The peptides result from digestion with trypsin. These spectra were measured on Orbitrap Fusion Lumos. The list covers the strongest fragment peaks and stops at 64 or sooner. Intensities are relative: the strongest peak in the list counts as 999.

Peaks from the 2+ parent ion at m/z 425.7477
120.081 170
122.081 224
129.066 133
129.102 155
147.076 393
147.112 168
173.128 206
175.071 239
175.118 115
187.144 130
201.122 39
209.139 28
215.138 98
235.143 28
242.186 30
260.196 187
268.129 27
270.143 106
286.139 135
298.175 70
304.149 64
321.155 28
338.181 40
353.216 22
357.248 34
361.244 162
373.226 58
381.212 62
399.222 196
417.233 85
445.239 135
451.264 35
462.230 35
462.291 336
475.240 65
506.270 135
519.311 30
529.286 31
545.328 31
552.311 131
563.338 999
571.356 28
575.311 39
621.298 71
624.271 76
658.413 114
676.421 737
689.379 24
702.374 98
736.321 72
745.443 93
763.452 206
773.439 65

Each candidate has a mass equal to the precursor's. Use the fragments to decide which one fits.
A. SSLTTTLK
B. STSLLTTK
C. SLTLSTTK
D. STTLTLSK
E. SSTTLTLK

A = SSLTTTLK. Series b and y, matched ions: 8 for A, 3 for B, 3 for C, 2 for D and 6 for E.

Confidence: 0.99
Assignments: 147.112: y1 +K, 260.196: y2 +L, 361.244: y3 +T, 462.291: y4 +T, 563.338: y5 +T, 676.421: y6 +L, 763.452: y7 +S, 175.071: b2 +SS, 129.102: y1-H2O, 242.186: y2-H2O, 545.328: y5-H2O, 658.413: y6-H2O, 745.443: y7-H2O, 373.226: y7-H2O(2+), 270.143: b3-H2O, 147.076: a2, 417.233: parent-NH3(2+), 173.128: int(SL-CO), 187.144: int(LT-CO), 201.122: int(SL), 215.138: int(LT), 286.139: int(TTT-H2O), 304.149: int(TTT)